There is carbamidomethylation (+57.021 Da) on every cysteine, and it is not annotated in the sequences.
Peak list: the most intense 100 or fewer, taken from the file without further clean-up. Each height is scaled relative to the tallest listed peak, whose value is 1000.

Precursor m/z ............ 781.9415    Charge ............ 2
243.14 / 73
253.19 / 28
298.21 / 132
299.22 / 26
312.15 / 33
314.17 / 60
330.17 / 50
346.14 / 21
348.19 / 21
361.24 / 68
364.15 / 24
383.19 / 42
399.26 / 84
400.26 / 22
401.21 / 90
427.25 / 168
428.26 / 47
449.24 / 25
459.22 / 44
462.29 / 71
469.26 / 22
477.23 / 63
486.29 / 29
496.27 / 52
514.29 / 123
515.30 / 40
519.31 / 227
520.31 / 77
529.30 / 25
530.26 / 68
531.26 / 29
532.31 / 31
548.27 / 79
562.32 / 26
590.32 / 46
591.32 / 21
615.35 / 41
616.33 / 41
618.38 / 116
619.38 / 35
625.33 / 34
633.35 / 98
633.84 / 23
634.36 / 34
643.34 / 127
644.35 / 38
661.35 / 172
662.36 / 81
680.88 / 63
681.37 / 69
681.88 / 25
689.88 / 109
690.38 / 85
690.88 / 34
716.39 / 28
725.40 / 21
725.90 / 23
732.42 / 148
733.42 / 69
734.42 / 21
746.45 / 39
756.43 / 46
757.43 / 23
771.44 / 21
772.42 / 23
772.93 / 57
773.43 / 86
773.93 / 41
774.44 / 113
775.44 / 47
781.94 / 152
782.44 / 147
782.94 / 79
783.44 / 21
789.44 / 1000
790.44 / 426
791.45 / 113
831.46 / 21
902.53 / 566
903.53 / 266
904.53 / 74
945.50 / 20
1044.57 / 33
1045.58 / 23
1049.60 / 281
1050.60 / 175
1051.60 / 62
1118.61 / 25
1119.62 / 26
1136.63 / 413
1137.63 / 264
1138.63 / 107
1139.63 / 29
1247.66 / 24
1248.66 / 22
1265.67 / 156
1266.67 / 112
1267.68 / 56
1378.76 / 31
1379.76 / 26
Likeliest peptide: LALESFLGNVGTTLK
Est. probability: 99%
Modifications: none | Monoisotopic mass: 1561.8716 Da | Error: -2.0 ppm | Intensity explained: 91% | Bonds covered: 12 of 14 | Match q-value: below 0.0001 | From protein: DNA-binding protein HU-beta (hupB, A0A1G5JGU9) | Residues: 23-37 | Measured neutral mass: 1561.868 Da
Identified fragments:
y3: 361.24
y4: 462.29
y5: 519.31
y6: 618.38
y7: 732.42
y8: 789.44
y9: 902.53
y10: 1049.60
y11: 1136.63
y12: 1265.67
y13: 1378.76
y13++: 689.88
y14++: 725.40
b3: 298.21
b4: 427.25
b5: 514.29
b6: 661.35
b7: 774.44
b8: 831.46
b9: 945.50
b10: 1044.57
y8-H2O: 771.44
y8-NH3: 772.42
y11-H2O: 1118.61
y12-H2O: 1247.66
y13-H2O++: 680.88
y14-H2O++: 716.39
b5-H2O: 496.27
b6-H2O: 643.34
b7-H2O: 756.43
a4: 399.26
a5: 486.29
a6: 633.35
a7: 746.45
p-H2O++: 772.93
p-NH3++: 773.43
p++: 781.94
internal LES-H2O: 312.15
internal ALE: 314.17
internal LES: 330.17
internal ESF-H2O: 346.14
internal SFL: 348.19
internal ESF: 364.15
internal LESF: 477.23
b3 13C: 299.22
a4 13C: 400.26
b4 13C: 428.26
y5 13C: 520.31
y6 13C: 619.38
a6 13C: 634.36
b6-H2O 13C: 644.35
b6 13C: 662.36
y13-H2O++ 13C: 681.37
y13-H2O++ 13C2: 681.88
y13++ 13C: 690.38
y13++ 13C2: 690.88
y14++ 13C: 725.90
y7 13C: 733.42
y7 13C2: 734.42
b7-H2O 13C: 757.43
p-NH3++ 13C: 773.93
b7 13C: 775.44
p++ 13C: 782.44
p++ 13C2: 782.94
p++ 13C3: 783.44
y8 13C: 790.44
y8 13C2: 791.45
y9 13C: 903.53
y9 13C2: 904.53
b10 13C: 1045.58
y10 13C: 1050.60
y10 13C2: 1051.60
y11-H2O 13C: 1119.62
y11 13C: 1137.63
y11 13C2: 1138.63
y11 13C3: 1139.63
y12-H2O 13C: 1248.66
y12 13C: 1266.67
y12 13C2: 1267.68
y13 13C: 1379.76

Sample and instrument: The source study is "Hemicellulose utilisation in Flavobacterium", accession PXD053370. The sample originates from Flavobacterium sp. F52. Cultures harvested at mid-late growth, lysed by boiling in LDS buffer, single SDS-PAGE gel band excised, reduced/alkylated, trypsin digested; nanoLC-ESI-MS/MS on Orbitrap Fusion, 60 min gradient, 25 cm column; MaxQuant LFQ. Sample details: strain: DSM2064 (UW101); material: whole cells; medium: minimal A medium with glucose. Protein cleavage by trypsin. The mass spectrometer was Orbitrap Fusion.